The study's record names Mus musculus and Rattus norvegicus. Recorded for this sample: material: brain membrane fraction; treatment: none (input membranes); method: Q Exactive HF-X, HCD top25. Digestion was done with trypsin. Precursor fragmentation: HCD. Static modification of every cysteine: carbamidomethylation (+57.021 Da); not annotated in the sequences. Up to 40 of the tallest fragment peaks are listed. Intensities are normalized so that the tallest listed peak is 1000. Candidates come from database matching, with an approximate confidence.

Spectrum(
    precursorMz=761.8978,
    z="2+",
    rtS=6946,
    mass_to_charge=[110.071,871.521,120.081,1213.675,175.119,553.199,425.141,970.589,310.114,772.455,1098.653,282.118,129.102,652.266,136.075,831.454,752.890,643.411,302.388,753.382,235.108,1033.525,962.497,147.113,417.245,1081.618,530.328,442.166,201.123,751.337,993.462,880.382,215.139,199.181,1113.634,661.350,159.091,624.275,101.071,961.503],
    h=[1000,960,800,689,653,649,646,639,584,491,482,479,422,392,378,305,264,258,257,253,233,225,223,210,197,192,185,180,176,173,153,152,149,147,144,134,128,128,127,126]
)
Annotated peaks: 110.071 [imm(H)]; 871.521 [y7]; 1213.675 [y10]; 175.119 [y1]; 553.199 [b5]; 425.141 [b4]; 970.589 [y8]; 310.114 [b3]; 772.455 [y6]; 1098.653 [y9]; 282.118 [a3]; 652.266 [b6]; 752.890 [parent-H2O++]; 643.411 [y5]; 753.382 [parent-NH3++]; 417.245 [y3]; 1081.618 [y9-NH3]; 530.328 [y4]; 751.337 [b7]; 993.462 [b9]; 880.382 [b8]; 624.275 [a6]; 101.071 [imm(Q)]
Match: (fo)-SGHDQVVELLLER
How sure: moderate
Alternative assignments: S(fo)GHDQVVELLLER (very low)
Localization is not certain.